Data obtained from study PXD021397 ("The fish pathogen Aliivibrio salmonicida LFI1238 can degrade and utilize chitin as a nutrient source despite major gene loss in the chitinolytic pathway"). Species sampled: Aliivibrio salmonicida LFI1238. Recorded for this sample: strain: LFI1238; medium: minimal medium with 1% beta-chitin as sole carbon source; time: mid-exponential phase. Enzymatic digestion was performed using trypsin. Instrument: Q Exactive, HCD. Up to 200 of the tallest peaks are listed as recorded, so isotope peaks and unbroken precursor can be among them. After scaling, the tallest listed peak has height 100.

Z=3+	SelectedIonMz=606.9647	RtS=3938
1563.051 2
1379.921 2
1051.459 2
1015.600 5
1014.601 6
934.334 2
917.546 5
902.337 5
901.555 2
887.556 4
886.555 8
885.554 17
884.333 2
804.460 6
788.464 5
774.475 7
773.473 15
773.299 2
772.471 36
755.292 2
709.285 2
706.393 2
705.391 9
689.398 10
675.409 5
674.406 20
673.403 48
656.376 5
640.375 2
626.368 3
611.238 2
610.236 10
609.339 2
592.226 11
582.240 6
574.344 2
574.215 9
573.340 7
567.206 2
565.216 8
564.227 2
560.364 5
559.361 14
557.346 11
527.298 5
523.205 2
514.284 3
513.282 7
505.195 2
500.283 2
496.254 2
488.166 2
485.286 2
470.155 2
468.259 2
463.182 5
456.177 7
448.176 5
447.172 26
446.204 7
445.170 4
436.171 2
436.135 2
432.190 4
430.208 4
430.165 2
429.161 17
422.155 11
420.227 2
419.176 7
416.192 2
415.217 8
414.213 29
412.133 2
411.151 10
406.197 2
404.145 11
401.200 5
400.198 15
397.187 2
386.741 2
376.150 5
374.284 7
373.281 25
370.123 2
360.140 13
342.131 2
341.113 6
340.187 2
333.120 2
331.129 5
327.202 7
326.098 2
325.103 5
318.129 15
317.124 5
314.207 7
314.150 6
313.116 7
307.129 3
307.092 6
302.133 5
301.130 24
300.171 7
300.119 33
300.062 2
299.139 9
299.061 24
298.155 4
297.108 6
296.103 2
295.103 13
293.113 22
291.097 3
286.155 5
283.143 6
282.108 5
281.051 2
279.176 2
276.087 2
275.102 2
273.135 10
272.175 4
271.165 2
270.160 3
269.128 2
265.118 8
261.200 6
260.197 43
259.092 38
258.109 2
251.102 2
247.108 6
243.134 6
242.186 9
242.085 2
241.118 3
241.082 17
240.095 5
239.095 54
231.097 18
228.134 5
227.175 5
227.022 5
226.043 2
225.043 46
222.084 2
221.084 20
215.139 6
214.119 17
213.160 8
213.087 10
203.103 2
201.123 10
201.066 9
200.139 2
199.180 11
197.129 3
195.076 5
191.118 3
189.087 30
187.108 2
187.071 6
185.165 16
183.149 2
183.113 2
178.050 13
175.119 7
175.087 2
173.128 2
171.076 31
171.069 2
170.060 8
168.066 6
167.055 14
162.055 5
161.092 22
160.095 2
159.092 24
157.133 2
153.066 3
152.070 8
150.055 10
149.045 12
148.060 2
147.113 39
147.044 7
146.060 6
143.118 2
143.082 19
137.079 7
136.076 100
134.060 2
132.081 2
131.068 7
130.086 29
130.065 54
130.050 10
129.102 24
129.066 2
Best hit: no reliable match
Neutral mass: 1817.872 Da